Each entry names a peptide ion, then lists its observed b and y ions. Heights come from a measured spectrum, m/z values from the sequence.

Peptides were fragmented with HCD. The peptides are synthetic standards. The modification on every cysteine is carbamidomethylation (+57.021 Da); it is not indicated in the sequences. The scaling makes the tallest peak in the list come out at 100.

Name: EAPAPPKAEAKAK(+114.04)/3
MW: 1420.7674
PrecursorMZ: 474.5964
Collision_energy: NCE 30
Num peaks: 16
201.087 4 b_2
261.156 2 y_1
332.193 2 y_2
366.206 1 y_6²⁺
430.253 1 y_7²⁺
460.288 1 y_3
478.780 10 y_8²⁺
527.306 100 y_9²⁺
531.325 3 y_4
562.825 12 y_10²⁺
611.351 13 y_11²⁺
660.367 2 y_5
731.405 4 y_6
859.500 1 y_7
956.552 5 y_8
1053.605 1 y_9

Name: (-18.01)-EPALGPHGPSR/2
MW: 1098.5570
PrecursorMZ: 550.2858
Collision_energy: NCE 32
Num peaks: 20
175.119 36 y_1
209.092 13 b_2
277.146 17 y_5²⁺
280.129 2 b_3
325.672 27 y_6²⁺
354.183 66 y_7²⁺
359.204 26 y_3
393.213 17 b_4
410.725 37 y_8²⁺
416.225 100 y_4
446.243 24 y_9²⁺
450.235 20 b_5
553.284 20 y_5
650.337 60 y_6
684.346 34 b_7
707.358 98 y_7
741.368 16 b_8
820.442 8 y_8
891.480 15 y_9
925.453 6 b_10

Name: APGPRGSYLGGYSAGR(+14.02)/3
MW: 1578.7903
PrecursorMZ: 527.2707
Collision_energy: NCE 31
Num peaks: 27
169.097 3 b_2
189.135 4 y_1
202.616 1 y_4²⁺
246.156 7 y_2
284.148 7 y_5²⁺
312.167 1 b_7²⁺
317.193 18 y_3
393.698 7 b_8²⁺
397.711 2 y_8²⁺
404.225 66 y_4
450.240 4 b_9²⁺
478.751 4 b_10²⁺
507.262 5 b_11²⁺
567.289 17 y_5
623.326 5 b_7
624.310 29 y_6
677.847 3 y_13²⁺
681.331 100 y_7
706.357 32 y_14²⁺
754.884 10 y_15²⁺
786.389 52 b_8
794.416 6 y_8
899.473 15 b_9
956.495 9 b_10
957.479 3 y_9
1013.516 19 b_11
1176.580 1 b_12

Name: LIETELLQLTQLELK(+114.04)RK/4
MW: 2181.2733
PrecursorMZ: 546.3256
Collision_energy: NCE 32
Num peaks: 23
147.113 7 y_1
227.175 16 b_2
356.218 10 b_3
450.785 10 y_6²⁺
457.266 7 b_4
495.303 4 y_11³⁺
514.814 14 y_7²⁺
545.352 6 y_3
565.338 62 y_8²⁺
586.308 31 b_5
621.880 100 y_9²⁺
658.436 13 y_4
685.909 82 y_10²⁺
699.392 22 b_6
742.451 30 y_11²⁺
787.478 20 y_5
798.993 5 y_12²⁺
812.476 6 b_7
863.515 5 y_13²⁺
900.562 13 y_6
914.039 4 y_14²⁺
1028.621 7 y_7
1129.669 10 y_8

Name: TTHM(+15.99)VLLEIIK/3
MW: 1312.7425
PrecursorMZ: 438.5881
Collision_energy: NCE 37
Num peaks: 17
147.113 85 y_1
187.144 1 y_3²⁺
203.103 4 b_2
244.102 9 b_4²⁺
260.197 89 y_2
293.636 5 b_5²⁺
340.162 63 b_3
373.281 33 y_3
487.197 100 b_4
502.324 40 y_4
586.265 62 b_5
615.408 45 y_5
699.349 11 b_6
728.492 7 y_6
812.433 2 b_7
827.560 3 y_7
941.476 1 b_8

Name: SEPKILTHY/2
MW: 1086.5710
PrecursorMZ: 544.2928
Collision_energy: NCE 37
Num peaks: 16
182.081 11 y_1
217.082 41 b_2
314.135 1 b_3
319.140 100 y_2
387.729 18 y_6²⁺
420.188 58 y_3
436.255 63 y_7²⁺
442.230 2 b_4
453.756 1 b_8²⁺
533.272 44 y_4
555.314 8 b_5
646.356 80 y_5
668.398 4 b_6
769.445 5 b_7
774.451 44 y_6
871.504 36 y_7

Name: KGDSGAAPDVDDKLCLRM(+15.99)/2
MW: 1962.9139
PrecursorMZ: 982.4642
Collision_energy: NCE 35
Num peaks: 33
166.053 3 y_1
186.124 4 b_2
301.151 32 b_3
322.154 5 y_2
388.183 6 b_4
435.238 5 y_3
445.204 11 b_5
516.241 47 b_6
583.289 1 y_9²⁺
587.278 100 b_7
595.269 9 y_4
684.331 4 b_8
685.333 1 b_14²⁺
689.329 14 y_11²⁺
708.353 7 y_5
724.847 5 y_12²⁺
788.877 2 y_14²⁺
799.358 21 b_9
832.393 7 y_15²⁺
836.448 22 y_6
889.906 2 y_16²⁺
898.427 6 b_10
899.941 10 b_17²⁺
918.417 7 y_17²⁺
951.475 15 y_7
1013.453 11 b_11
1066.502 7 y_8
1128.480 11 b_12
1165.570 9 y_9
1256.575 2 b_13
1280.597 3 y_10
1377.650 26 y_11
1448.687 4 y_12

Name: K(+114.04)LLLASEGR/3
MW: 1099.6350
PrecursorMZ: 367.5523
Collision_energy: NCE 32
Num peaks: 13
175.119 16 y_1
224.611 2 y_4²⁺
232.140 48 y_2
356.229 24 b_2
361.183 22 y_3
448.215 82 y_4
469.313 67 b_3
519.252 100 y_5
582.397 12 b_4
632.336 43 y_6
653.434 2 b_5
745.420 6 y_7
858.504 2 y_8

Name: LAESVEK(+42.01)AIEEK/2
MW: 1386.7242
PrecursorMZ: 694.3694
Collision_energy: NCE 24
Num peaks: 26
147.113 10 y_1
185.128 60 b_2
276.155 20 y_2
314.171 30 b_3
401.203 14 b_4
405.198 40 y_3
444.737 4 y_7²⁺
494.271 5 y_8²⁺
500.271 12 b_5
518.282 23 y_4
537.787 4 y_9²⁺
589.319 41 y_5
602.309 36 y_10²⁺
629.314 6 b_6
637.827 13 y_11²⁺
759.425 36 y_6
799.420 9 b_7
870.457 20 b_8
888.467 100 y_7
983.541 12 b_9
987.536 35 y_8
1074.568 79 y_9
1112.583 6 b_10
1203.610 51 y_10
1241.626 3 b_11
1274.647 16 y_11

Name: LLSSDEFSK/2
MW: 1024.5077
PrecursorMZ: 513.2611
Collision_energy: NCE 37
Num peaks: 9
147.113 26 y_1
227.175 26 b_2
234.145 45 y_2
381.213 46 y_3
510.256 24 y_4
625.283 16 y_5
712.315 22 y_6
799.347 100 y_7
912.431 25 y_8